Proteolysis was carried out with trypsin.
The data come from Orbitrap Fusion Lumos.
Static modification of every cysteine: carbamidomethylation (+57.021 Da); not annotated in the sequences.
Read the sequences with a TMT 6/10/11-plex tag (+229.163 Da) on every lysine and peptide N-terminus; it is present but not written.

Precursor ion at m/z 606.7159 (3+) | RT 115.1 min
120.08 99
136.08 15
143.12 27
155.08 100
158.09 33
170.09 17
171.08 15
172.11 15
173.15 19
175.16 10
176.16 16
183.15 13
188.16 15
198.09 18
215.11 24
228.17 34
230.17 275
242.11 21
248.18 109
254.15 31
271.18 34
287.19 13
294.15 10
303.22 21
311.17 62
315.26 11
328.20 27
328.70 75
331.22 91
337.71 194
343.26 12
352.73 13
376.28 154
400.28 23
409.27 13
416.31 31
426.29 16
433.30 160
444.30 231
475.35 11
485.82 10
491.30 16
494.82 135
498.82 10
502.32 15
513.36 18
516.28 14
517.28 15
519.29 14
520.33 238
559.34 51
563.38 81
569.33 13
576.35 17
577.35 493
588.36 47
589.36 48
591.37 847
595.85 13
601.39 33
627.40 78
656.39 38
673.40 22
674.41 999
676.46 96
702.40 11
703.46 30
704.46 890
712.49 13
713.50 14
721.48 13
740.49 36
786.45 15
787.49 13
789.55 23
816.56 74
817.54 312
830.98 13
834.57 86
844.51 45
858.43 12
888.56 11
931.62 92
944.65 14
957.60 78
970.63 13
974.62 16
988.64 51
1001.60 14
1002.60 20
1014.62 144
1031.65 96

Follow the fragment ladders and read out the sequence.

The precursor at m/z 606.7159, charge 3+, has a neutral mass of 1817.126 Da.

The y series is read from the C-terminus and starts from water plus a proton (19.018):
y1 376.28: +357.26 = K(+229.16)
y2 433.30: +57.02 = G
y3 520.33: +87.03 = S
y4 577.35: +57.02 = G
y5 674.41: +97.06 = P
y6 787.49: +113.08 = L/I
y7 844.51: +57.02 = G
y8 1001.60: +157.09 = R(+0.98)
From the final y ion to the full peptide (MH+): 816.53 = a gap that this step does not resolve

b-ion series, N-terminus onward, starting at 1.007 (a proton):
b1 331.22: +330.21 = T with the terminal +229.16
b2 444.30: +113.08 = L/I
b3 591.37: +147.07 = F
b4 704.46: +113.09 = L/I
b5 817.54: +113.08 = L/I
b6 974.62: +157.08 = R(+0.98)
b7 1031.65: +57.03 = G

Calculated mass 1817.118 Da; matched peptide TLFILR[+0.9840]GLPGSGK. Telling L from I takes more than these masses.

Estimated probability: 0.90
What each peak is: 120.08 Imm-F, 155.08 internal PG, 215.11 internal R[+0.9840]G, 230.17 tag ion, 242.11 internal PGS, 271.18 internal LR[+0.9840], 303.22 a1, 328.20 internal LR[+0.9840]G, 328.70 y5-H2O++, 331.22 b1, 337.71 y5++, 376.28 y1, 416.31 a2, 426.29 b2-H2O, 433.30 y2, 444.30 b2, 502.32 y3-H2O, 520.33 y3, 559.34 y4-H2O, 563.38 a3, 577.35 y4, 591.37 b3, 656.39 y5-H2O, 674.41 y5, 676.46 a4, 704.46 b4, 787.49 y6, 789.55 a5, 817.54 b5, 844.51 y7, 957.60 b6-NH3, 974.62 b6, 1001.60 y8, 1014.62 b7-NH3, 1031.65 b7